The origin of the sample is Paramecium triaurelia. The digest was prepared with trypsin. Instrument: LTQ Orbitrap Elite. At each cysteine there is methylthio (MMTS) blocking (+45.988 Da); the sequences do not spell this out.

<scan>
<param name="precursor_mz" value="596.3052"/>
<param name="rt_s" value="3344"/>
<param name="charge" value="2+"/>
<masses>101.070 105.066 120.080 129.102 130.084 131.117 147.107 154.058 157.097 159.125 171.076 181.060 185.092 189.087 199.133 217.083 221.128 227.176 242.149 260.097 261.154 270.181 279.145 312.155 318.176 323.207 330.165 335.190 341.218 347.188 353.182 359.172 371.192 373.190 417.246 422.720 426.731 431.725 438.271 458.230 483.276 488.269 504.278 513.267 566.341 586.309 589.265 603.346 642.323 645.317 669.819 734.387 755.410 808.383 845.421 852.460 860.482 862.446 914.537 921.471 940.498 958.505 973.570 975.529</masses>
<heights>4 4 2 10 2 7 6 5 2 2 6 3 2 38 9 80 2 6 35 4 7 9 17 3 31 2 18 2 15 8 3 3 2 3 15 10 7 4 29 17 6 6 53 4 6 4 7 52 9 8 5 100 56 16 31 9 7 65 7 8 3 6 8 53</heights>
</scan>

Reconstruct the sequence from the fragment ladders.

For the precursor at m/z 596.3052 in charge state 2+, the neutral mass is 1190.596 Da.

Starting from water plus a proton (19.018), the y series reads from the C-terminus:
y2 261.154: +242.136 = a gap, perhaps E + L/I, or K + N
y3 318.176: +57.022 = G
y4 417.246: +99.070 = V
y5 504.278: +87.032 = S
y6 603.346: +99.068 = V
y7 734.387: +131.041 = M
y8 862.446: +128.059 = Q
y9 975.529: +113.083 = L/I
How far from the last y ion to MH+? 216.07 = a gap, perhaps D + T, or E + S

In the b series, reading runs from the N-terminus and begins at a proton (1.007):
b2 217.083: +216.076 = a gap, perhaps D + T, or E + S
b3 330.165: +113.082 = L/I
b5 589.265: +259.100 = a gap, perhaps M + Q

Putting the steps together: (216.076 Da)LQMVSVG(242.136 Da). This is not a full sequence. L = Leu or Ile.

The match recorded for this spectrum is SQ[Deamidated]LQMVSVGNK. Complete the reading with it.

SQ[Deamidated] accounts for the 216.076 gap (calc. 216.075).
NK accounts for the 242.136 gap (calc. 242.138).
Whole peptide: calculated 1190.597 Da, measured 1190.596.

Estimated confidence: 98%
Fragment assignments: 734.39 y7, 217.08 b2, 862.45 y8, 975.53 y9, 504.28 y5, 603.35 y6, 189.09 a2, 242.15 internal LQ, 318.18 y3, 845.42 y8-NH3, 330.17 b3, 417.25 y4, 422.72 y8-H2O++, 129.10 y1-H2O, 589.27 b5, 261.15 y2, 488.27 y9++, 958.51 y9-NH3, 431.73 y8++, 101.07 imm Q, 373.19 internal LQM, 312.16 b3-H2O, 359.17 internal QMV, 371.19 internal Q[Deamidated]LQ, 157.10 internal VG, 130.08 y1-NH3